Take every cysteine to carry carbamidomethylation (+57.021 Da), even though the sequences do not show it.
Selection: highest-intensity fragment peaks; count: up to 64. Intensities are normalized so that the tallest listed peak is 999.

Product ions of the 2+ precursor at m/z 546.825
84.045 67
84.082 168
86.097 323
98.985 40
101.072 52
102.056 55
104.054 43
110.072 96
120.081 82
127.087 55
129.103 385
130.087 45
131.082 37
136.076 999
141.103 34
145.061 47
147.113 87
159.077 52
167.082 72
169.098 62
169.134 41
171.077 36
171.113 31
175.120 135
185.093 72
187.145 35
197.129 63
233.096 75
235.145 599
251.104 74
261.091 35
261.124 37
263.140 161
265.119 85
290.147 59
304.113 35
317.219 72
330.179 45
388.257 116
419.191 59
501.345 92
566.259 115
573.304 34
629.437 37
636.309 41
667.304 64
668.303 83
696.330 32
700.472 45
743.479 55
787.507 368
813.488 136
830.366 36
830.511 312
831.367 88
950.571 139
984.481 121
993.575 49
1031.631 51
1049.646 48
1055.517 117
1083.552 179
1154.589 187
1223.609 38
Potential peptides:
* VYSAK(carb)IAGIK: 75%
Measured neutral mass: 1091.635 Da
Fragment ions:
84.082 → Imm-K-NH3
86.097 → Imm-L/I
129.103 → y1-H2O
130.087 → y1-NH3
131.082 → internal SA-CO
136.076 → Imm-Y
147.113 → y1
159.077 → internal SA
171.113 → internal GI
235.145 → a2
251.104 → internal YS
263.140 → b2
317.219 → y3
330.179 → internal SAK(carb)
388.257 → y4
501.345 → y5
743.479 → y7
813.488 → y8-NH3
830.511 → y8
993.575 → y9

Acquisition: Sampled organism(s): Enterobacter cloacae. Experimental condition: strain: ATCC 23355; material: cell lysate; extract: streptavidin enrichment of click-labelled proteins. The digestion used trypsin. Instrument | Q Exactive Plus. Where isotope peaks gave a fragment's charge, it was converted to its singly charged m/z.